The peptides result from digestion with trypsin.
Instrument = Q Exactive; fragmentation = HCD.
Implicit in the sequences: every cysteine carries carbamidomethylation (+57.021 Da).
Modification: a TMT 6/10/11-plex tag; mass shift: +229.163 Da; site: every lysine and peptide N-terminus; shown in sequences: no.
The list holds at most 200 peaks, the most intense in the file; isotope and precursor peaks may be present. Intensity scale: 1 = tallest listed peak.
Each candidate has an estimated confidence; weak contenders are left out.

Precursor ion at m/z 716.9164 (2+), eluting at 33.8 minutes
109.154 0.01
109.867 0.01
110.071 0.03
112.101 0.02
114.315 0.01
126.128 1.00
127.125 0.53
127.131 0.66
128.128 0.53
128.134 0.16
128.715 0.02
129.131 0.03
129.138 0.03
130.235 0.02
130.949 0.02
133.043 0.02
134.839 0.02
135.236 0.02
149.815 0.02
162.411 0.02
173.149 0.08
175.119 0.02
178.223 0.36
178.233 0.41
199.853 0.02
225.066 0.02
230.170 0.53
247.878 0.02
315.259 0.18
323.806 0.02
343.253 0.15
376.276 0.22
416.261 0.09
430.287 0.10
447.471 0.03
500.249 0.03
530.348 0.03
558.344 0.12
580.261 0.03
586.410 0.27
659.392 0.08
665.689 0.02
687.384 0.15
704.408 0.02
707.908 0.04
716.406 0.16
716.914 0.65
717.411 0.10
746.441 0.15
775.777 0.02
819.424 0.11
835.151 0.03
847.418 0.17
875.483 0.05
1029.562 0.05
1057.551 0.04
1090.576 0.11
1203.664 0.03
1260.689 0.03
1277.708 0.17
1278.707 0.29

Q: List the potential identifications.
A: LSQECPIK - 99%

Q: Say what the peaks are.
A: y1 = 376.276 | y3 = 586.410 | y4 = 746.441 | y5 = 875.483 | y7 = 1090.576 | b1 = 343.253 | b2 = 430.287 | b3 = 558.344 | b4 = 687.384 | b5 = 847.418 | b7 = 1057.551 | a1 = 315.259 | a3 = 530.348 | a4 = 659.392 | a5 = 819.424 | a7 = 1029.562 | precursor-18^2 = 707.908 | precursor^2 = 716.914 | Imm-C(cam) = 133.043 | cleaved tag = 230.170 | tag reporter = 126.128 | tag reporter = 127.125 | tag reporter = 127.131 | tag reporter = 128.128 | tag reporter = 128.134 | tag reporter = 129.131 | tag reporter = 129.138 | precursor^2 M+1 = 717.411

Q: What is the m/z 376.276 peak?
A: You are looking at y1 at m/z 376.276, which corresponds to the last residue (K), charge 1+.

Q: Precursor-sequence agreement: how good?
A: Against the calculated m/z of 716.9153, the error is +1.5 ppm.

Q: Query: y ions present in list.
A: y1, y3, y4, y5 and y7.